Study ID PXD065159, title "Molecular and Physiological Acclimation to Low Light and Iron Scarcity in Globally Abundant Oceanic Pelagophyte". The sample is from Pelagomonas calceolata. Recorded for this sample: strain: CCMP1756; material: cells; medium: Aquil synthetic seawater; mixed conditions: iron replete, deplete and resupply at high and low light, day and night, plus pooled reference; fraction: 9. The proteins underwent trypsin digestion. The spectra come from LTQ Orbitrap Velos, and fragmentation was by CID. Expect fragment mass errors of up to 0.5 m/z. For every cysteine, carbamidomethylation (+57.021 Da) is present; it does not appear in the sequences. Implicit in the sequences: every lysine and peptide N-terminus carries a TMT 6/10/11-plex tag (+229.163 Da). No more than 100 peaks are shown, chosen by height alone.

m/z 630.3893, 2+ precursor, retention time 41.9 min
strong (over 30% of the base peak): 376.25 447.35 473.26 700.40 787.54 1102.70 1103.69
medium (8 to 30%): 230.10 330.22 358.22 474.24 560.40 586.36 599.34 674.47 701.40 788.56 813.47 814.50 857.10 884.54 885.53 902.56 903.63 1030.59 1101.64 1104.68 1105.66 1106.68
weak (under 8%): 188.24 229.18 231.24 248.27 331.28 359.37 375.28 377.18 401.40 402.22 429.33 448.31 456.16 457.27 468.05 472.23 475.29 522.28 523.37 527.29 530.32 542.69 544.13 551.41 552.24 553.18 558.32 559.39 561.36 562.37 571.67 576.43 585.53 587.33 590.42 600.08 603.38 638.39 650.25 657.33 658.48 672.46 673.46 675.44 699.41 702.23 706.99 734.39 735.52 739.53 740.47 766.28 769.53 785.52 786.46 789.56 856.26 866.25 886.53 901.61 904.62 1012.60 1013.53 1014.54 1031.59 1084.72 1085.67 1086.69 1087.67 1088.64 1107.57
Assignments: 330.22 -> a1 | 358.22 -> b1 | 359.37 -> b1 M+1 | 376.25 -> y1 | 377.18 -> y1 M+1 | 429.33 -> y2-18 | 447.35 -> y2 | 448.31 -> y2 M+1 | 456.16 -> b2-17 | 473.26 -> b2 | 474.24 -> b2 M+1 | 558.32 -> a3 | 560.40 -> y3 | 561.36 -> y3 M+1 | 586.36 -> b3 | 587.33 -> b3 M+1 | 674.47 -> y4 | 675.44 -> y4 M+1 | 700.40 -> b4 | 701.40 -> b4 M+1 | 785.52 -> a5 | 787.54 -> y5 | 788.56 -> y5 M+1 | 813.47 -> b5 | 814.50 -> b5 M+1 | 884.54 -> b6 | 902.56 -> y6 | 903.63 -> y6 M+1
Putative peptide: QDLNIAK
Assignment confidence: 99%
PTMs: only the fixed ones
Elemental formula: C50[13C]8H100N12[15N]2O16
Calculated mass: 1258.7651 Da
Error: -0.8 ppm
Matched intensity: 56%
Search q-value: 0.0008
Protein: Major facilitator superfamily (MFS) profile domain-containing protein (PCAL00307_LOCUS97, A0A6S8R2E0)
Order not fixed by the main ion series: none